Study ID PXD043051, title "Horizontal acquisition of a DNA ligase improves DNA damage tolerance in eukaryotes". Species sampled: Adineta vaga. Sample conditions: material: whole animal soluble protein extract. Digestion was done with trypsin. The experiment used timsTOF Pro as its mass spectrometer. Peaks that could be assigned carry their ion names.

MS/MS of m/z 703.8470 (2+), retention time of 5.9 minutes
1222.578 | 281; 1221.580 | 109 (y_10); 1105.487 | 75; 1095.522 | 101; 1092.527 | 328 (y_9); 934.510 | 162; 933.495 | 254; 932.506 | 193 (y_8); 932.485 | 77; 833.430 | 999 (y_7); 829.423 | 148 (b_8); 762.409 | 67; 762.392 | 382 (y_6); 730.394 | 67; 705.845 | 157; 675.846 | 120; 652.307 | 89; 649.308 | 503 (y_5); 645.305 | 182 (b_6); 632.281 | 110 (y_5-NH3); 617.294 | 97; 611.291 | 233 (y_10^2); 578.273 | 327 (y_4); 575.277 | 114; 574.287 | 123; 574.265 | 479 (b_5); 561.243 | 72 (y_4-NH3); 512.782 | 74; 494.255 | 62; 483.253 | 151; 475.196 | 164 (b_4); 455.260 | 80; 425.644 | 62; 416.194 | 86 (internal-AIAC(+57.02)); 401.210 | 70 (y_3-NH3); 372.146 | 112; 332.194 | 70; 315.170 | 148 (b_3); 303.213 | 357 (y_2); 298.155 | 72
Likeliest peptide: GKEC(+57.02)VAIAC(+57.02)DKR (firm, 99%)
PTMs: carbamidomethylation on C4 and carbamidomethylation on C9; Formula: C56H99N19O19S2; Intensity explained: 66%; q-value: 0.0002; Stretches of unproven order: G1-K2, C9-D10, K11-R12